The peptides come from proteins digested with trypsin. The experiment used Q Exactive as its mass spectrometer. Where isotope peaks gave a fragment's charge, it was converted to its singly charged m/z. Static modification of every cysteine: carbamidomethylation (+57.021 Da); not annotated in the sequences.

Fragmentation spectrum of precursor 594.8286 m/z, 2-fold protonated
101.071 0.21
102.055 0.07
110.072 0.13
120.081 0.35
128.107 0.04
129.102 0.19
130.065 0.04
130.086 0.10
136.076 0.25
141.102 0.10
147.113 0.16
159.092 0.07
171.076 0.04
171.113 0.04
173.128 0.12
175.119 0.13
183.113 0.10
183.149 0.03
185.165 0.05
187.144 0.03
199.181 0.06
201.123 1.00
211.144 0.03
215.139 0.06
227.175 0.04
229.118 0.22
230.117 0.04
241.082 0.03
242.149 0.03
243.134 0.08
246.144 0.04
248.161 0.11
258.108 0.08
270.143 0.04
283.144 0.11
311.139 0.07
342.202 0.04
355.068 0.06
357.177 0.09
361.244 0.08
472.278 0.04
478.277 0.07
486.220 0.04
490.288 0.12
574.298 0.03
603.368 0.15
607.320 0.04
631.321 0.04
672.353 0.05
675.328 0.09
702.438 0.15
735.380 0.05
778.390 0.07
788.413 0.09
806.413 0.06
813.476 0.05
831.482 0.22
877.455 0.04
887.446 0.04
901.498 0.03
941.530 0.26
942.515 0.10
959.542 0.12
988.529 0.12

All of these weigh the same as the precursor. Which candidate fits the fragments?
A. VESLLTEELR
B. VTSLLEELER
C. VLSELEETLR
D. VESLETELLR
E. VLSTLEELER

B, peptide VTSLLEELER. A count of matched b and y ions gives 2 for A, 6 for B, 1 for C, 2 for D and 3 for E.

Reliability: 90%
Interpreted peaks: 102.055 -> immonium E, 173.128 -> a(2), 175.119 -> y(1), 183.113 -> b(2)-H2O, 201.123 -> b(2), 270.143 -> b(3)-H2O, 675.328 -> y(5), 788.413 -> y(6), 901.498 -> y(7), 988.529 -> y(8)
Likely co-fragmented peptide: DLQEVIELTK/2 at m/z 594.33, with 147.113 -> y(1), 229.118 -> b(2), 248.161 -> y(2), 357.177 -> b(3), 361.244 -> y(3), 486.220 -> b(4), 490.288 -> y(4), 603.368 -> y(5), 702.438 -> y(6), 831.482 -> y(7), 959.542 -> y(8)